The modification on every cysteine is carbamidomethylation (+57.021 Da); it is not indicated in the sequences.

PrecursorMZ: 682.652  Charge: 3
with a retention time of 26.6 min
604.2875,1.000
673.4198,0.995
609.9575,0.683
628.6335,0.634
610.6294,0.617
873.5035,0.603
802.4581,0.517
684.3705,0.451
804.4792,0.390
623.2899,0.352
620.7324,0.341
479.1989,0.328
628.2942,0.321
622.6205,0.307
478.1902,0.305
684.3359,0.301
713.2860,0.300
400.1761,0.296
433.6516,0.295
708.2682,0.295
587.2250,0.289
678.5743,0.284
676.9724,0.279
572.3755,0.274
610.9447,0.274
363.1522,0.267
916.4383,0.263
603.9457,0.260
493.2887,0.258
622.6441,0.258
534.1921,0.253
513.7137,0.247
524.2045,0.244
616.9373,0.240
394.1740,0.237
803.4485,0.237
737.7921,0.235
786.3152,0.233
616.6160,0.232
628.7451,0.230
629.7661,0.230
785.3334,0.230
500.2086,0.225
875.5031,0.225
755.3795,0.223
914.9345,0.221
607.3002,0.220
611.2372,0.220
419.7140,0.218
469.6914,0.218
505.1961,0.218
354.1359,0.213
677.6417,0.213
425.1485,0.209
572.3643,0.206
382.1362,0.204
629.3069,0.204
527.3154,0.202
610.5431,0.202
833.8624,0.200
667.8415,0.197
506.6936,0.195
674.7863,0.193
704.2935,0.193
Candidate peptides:
1. W[Dioxidation]YHGHMSGGQAETLLQAK: doubtful
Precursor neutral mass: 2044.934 Da
Labelled peaks:
mz,ion
382.14,b2
572.38,y5
587.23,b10++
673.42,y6
676.97,precursor-NH3+++
713.29,b5
737.79,b13++
755.38,y15-H2O++
785.33,b14-H2O++
802.46,y7
873.50,y8

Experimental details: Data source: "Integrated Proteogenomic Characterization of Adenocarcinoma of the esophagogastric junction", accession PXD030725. The sample analysed here came from Homo sapiens. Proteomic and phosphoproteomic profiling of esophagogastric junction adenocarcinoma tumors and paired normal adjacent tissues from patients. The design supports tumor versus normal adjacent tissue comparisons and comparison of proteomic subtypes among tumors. Proteins were subjected to digestion with trypsin. The mass spectrometer used for acquisition was autoflex.